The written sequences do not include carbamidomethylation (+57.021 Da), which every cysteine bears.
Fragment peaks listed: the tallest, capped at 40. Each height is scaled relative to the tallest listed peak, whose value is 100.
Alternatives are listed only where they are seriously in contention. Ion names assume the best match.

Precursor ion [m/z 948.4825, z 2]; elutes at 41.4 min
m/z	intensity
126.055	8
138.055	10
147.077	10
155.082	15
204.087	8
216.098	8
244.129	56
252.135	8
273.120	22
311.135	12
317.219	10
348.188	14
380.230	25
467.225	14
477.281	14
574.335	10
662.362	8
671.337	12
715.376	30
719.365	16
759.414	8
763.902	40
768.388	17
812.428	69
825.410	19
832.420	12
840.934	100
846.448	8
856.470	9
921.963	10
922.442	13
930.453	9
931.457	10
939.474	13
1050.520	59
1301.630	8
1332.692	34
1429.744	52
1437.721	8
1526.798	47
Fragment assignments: 155.082 [internal GP], 216.098 [b2], 252.135 [internal GPP], 273.120 [b3], 348.188 [y4], 380.230 [internal PPGK], 467.225 [b5], 477.281 [internal PPPGK], 574.335 [internal PPPPGK], 671.337 [y7], 715.376 [y15++], 763.902 [y16++], 768.388 [y8], 812.428 [y17++], 825.410 [y9], 832.420 [y18-NH3++], 840.934 [y18++], 846.448 [b9], 939.474 [precursor-H2O++], 1050.520 [y11], 1332.692 [y14], 1429.744 [y15], 1526.798 [y16]
Top hit: SQGPPPPGKPQGPPPQ(deam)GGSK, secure
Elemental formula: C83H130N24O27
Monoisotopic mass: 1894.9537 Da
Share of listed intensity explained: 75%
Cleavages seen: 10 of 19
Measured neutral mass: 1894.950 Da
Residues the ladder does not order: S1-Q2, P7-K9, P10-Q11, P14-Q16, G17-K20

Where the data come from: Sample source (organism): Homo sapiens. The sample: material: stimulated saliva; extract: LysC and trypsin digest; method: nano-LC C18 reversed phase, Q Exactive HF, top12 DDA HCD. Tandem mass spectra were obtained by HCD.